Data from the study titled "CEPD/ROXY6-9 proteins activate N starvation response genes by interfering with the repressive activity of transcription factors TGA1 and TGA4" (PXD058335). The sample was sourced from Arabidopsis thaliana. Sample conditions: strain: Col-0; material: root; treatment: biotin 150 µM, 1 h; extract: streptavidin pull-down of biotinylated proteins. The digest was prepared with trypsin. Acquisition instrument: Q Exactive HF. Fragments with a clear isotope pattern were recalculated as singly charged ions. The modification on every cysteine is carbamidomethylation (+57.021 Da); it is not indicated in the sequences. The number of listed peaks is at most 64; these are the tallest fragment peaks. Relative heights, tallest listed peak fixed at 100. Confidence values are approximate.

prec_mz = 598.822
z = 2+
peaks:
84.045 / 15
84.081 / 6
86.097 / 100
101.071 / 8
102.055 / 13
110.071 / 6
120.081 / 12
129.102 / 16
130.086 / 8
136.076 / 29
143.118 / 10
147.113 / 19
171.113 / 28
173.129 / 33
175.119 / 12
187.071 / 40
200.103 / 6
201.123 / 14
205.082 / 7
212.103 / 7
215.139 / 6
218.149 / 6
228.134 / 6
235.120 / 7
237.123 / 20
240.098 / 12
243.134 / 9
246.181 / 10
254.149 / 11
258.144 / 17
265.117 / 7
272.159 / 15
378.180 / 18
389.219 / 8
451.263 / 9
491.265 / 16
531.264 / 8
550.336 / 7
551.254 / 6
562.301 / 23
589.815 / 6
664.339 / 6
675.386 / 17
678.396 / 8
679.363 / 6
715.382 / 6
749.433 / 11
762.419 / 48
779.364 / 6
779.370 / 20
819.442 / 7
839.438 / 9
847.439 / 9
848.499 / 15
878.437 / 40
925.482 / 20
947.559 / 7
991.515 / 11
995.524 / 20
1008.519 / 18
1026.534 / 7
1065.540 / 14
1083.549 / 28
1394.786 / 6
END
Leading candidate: IGTYSLALCAK
Match confidence: 99%
Modifications: only the fixed ones; Formula: C53H89N13O16S; Matched intensity: 53%; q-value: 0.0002; Order not fixed by the main ion series: none
Labelled peaks:
* 147.113 = y(1)
* 218.149 = y(2)
* 378.180 = y(3)
* 491.265 = y(4)
* 562.301 = y(5)
* 675.386 = y(6)
* 762.419 = y(7)
* 925.482 = y(8)
* 1026.534 = y(9)
* 1083.549 = y(10)
* 171.113 = b(2)
* 272.159 = b(3)
* 129.102 = y(1)-H2O
* 130.086 = y(1)-NH3
* 201.123 = y(2)-NH3
* 1008.519 = y(9)-H2O
* 1065.540 = y(10)-H2O
* 254.149 = b(3)-H2O
* 143.118 = a(2)
* 589.815 = p-H2O(2+)
* 237.123 = internal TY-CO
* 265.117 = internal TY
* 84.081 = K-NH3 immonium
* 86.097 = L/I immonium
* 136.076 = Y immonium